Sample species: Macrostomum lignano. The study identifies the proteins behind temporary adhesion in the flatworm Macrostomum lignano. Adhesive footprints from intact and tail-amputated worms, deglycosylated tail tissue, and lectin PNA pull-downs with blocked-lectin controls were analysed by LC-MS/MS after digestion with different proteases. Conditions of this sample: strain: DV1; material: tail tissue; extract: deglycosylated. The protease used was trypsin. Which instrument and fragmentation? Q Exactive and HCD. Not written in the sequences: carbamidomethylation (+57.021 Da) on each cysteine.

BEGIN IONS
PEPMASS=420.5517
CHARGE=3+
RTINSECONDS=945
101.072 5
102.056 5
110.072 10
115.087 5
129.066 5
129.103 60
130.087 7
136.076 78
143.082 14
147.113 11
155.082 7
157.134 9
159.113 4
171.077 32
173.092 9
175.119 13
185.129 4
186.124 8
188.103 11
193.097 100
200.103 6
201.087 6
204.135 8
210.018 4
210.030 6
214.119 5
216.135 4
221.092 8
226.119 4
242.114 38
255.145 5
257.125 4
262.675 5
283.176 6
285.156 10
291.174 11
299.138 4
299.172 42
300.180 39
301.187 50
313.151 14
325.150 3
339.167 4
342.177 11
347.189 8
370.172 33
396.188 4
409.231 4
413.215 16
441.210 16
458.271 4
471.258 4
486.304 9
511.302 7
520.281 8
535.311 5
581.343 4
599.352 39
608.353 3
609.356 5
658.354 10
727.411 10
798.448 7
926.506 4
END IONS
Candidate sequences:
1. GYP(ox)GAAGAP(ox)GKPGK [0.90]
Calculated mass: 1258.6306 Da; Explained intensity: 76%; Bond coverage: 9 of 13
Peak annotations:
internal GA-CO 101.072
internal AA-CO 115.087
internal GA 129.066
y1-H2O 129.103
y1-NH3 130.087
imm Y 136.076
internal AA 143.082
y1 147.113
internal PG 155.082
internal P(ox)G 171.077
y2-H2O 186.124
a2 193.097
internal GAA 200.103
y2 204.135
b2 221.092
internal P(ox)GA 242.114
internal GAAG 257.125
y3-H2O 283.176
internal GAP(ox)G 299.138
internal P(ox)GK 299.172
y6++ 300.180
y3 301.187
internal P(ox)GAA 313.151
y12+++ 347.189
internal P(ox)GAAG 370.172
internal P(ox)GAAGA 441.210
y5 486.304
y12++ 520.281
y6 599.352
y8 727.411
y9 798.448
y11 926.506